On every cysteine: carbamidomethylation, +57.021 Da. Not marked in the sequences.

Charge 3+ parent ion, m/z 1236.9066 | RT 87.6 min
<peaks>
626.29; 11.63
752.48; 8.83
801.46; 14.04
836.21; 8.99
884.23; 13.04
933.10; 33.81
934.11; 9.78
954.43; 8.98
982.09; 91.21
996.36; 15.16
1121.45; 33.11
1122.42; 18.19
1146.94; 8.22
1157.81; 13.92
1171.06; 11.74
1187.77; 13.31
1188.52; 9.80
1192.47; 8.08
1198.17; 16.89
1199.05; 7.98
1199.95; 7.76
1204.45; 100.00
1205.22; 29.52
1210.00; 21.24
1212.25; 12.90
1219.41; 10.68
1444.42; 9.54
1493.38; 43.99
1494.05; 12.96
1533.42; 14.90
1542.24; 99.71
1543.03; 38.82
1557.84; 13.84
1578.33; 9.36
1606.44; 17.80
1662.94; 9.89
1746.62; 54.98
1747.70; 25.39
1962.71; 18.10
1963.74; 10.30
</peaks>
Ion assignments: y9 (996.36); y14(2+) (801.46); y17 +PPS(ph) (1962.71); y17(2+) (982.09); y20(2+) +SQD (1146.94); y27(2+) (1493.38); y28(2+) +P (1542.24); y30(2+) +GA (1606.44); y31(2+) +L (1662.94); b7 (626.29); b18 (1746.62); y21-H2O(2+) (1219.41); y17-H3PO4(2+) or y16(2+) (933.10); precursor-H3PO4(3+) (1204.45); b18 13C (1747.70); y17 13C (1963.74)
Peptide candidates:
1. VGLDLGAPPSGTTSYSQDPPS(ph)PS(ph)PEDERLPLALGK - fairly high, 90%
Mods: phosphorylation on S21 and phosphorylation on S23 | Formula: C155H248N40O61P2 | Calculated mass: 3707.7009 Da | Cleavages seen: 8 of 34 | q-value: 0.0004 | Protein match: Semaphorin-4F (Sema4f, Q9Z123) | Residues: 705-739 | Protein's organism: Mus musculus | Measured neutral mass: 3707.698 Da | Order not fixed by the main ion series: V1-D4, G6-A7, P9-Y15, S16-D18, P19-S21, P22-D26, E27-K35

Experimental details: The origin of the sample is Mus musculus. Conditions of this sample: material: hippocampus; time: 9 months of age; extract: TiO2-enriched phosphopeptides. Peptides were generated by digestion with trypsin. MS/MS on LTQ Orbitrap Elite, fragmentation by CID. Low-resolution MS/MS; allow 0.5 m/z on fragment masses.